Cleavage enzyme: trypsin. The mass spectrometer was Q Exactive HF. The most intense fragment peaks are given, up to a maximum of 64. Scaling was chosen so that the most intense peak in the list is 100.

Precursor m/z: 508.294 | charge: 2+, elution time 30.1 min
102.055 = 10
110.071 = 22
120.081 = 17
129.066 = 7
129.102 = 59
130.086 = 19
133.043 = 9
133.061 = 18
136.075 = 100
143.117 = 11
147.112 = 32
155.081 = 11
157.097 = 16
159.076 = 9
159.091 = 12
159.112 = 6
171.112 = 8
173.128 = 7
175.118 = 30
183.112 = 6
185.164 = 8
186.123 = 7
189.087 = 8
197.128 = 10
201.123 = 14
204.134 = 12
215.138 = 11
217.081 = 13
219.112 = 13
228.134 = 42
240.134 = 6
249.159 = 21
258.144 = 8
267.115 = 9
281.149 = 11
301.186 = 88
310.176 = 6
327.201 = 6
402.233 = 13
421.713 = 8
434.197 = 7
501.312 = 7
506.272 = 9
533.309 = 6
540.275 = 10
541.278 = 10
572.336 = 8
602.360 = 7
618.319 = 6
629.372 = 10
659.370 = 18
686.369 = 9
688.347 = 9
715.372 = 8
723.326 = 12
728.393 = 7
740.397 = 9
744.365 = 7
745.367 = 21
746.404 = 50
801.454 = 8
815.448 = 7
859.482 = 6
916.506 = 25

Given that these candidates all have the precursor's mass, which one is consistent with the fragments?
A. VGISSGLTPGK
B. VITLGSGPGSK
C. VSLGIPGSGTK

VGISSGLTPGK, listed as A.

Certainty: confident, 99%
Peak annotations: [(147.112, "y1"), (204.134, "y2"), (301.186, "y3"), (402.233, "y4"), (572.336, "y6"), (659.370, "y7"), (746.404, "y8"), (859.482, "y9"), (916.506, "y10"), (157.097, "b2"), (130.086, "y1-17"), (186.123, "y2-18"), (249.159, "y5-18(2+)"), (728.393, "y8-18"), (129.102, "a2"), (240.134, "internal GIS-18"), (258.144, "internal GIS")]